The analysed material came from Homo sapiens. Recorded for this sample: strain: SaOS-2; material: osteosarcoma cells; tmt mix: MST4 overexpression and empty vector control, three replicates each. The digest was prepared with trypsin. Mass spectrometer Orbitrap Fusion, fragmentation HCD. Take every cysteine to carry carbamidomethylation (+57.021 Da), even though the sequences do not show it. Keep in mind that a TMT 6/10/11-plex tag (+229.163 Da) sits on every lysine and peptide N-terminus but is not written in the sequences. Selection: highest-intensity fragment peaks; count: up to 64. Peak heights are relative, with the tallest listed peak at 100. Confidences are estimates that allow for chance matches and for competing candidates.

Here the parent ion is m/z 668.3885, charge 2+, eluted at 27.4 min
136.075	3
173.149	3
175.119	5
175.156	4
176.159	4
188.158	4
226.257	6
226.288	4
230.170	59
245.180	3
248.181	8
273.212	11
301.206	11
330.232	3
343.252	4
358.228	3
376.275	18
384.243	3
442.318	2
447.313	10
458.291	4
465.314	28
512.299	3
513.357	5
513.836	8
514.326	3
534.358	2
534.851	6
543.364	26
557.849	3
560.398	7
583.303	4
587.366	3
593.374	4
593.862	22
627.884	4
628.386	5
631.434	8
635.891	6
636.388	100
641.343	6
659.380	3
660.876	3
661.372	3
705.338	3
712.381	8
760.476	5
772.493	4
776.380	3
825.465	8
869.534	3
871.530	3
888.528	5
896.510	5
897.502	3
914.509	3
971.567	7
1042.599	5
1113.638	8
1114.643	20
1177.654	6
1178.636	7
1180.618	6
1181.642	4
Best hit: AM(ox)QEALAK
Confidence: high, 99%
Also possible: none
Chemical formula: C52[13C]8H104N12[15N]2O17S; Calculated mass: 1334.7634 Da; Mass error: -0.7 ppm; Cleavages seen: 7 of 7; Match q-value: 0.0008; From protein: Eukaryotic translation initiation factor 5B (EIF5B, O60841); Location: 343-350
Fragment annotation: precursor-CH4SO++ = 636.388 | whole tag = 230.170 | y3-NH3 = 543.364 | y1 = 376.275 | b1 = 301.206 | a1 = 273.212 | y2 = 447.313 | b6-CH4SO = 825.465 | y4 = 631.434 | b5-CH4SO = 712.381 | y7-CH4SO = 971.567 | y3 = 560.398 | b4-CH4SO = 641.343 | y6 = 888.528 | y5 = 760.476 | b3-CH4SO = 512.299 | b2-CH4SO = 384.243 | precursor-H2O++ = 659.380 | b4 = 705.338 | b5 = 776.380